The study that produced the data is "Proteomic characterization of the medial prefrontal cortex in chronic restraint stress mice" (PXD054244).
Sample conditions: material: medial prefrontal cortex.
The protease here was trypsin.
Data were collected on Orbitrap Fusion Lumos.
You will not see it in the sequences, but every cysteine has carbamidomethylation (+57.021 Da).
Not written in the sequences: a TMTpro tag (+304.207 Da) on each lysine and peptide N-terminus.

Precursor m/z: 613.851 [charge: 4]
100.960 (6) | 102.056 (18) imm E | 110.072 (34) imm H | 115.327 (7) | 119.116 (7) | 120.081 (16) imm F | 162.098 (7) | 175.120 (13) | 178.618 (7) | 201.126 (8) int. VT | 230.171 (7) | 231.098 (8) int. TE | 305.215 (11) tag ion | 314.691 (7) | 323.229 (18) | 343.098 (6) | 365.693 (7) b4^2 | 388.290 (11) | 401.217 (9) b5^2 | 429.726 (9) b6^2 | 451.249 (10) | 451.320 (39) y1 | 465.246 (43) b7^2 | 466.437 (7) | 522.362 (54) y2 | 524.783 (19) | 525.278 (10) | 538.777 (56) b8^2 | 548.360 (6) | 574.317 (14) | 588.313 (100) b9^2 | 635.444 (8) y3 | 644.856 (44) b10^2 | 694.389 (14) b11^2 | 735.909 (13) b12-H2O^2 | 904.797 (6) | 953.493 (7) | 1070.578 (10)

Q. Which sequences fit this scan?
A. NSSHAGAFVIVTEEAIAK, 99%

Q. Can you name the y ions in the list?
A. y1, y2 and y3.

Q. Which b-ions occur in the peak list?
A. b4, b5, b6, b7, b8, b9, b10 and b11.